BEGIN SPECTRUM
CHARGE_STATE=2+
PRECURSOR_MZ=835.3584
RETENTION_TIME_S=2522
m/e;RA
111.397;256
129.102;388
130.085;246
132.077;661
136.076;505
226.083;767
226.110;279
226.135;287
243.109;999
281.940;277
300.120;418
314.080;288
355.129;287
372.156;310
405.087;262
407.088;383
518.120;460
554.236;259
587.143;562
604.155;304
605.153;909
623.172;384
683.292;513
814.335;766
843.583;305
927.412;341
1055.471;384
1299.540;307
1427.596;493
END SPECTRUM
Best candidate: NQENEQLMEDYEK
Chance of being right: 99%
PTMs: none
Error: +5.1 ppm
Matched intensity: 50%
Species: Homo sapiens
Observed mass: 1668.702 Da
Order not shown by the fragments: N1-Q2, N4-E5, D10-K13
Peak identities:
129.102 y1-H2O
130.085 y1-NH3
136.076 imm(Y)
226.083 b2-NH3
243.109 b2
355.129 b3-NH3
372.156 b3
554.236 y4
683.292 y5
814.335 y6
927.412 y7
1055.471 y8
1427.596 y11

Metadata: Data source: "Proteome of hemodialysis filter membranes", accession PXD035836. Species sampled: Homo sapiens. Sample conditions: material: hemodialysis membrane eluate; clinical group: end stage renal disease; treatment: hemodialysis; extract: chaotropic buffer elution; time: day 5; method: Orbitrap Exploris 480 with FAIMS. Digest: trypsin. The technique used to fragment the peptides was HCD.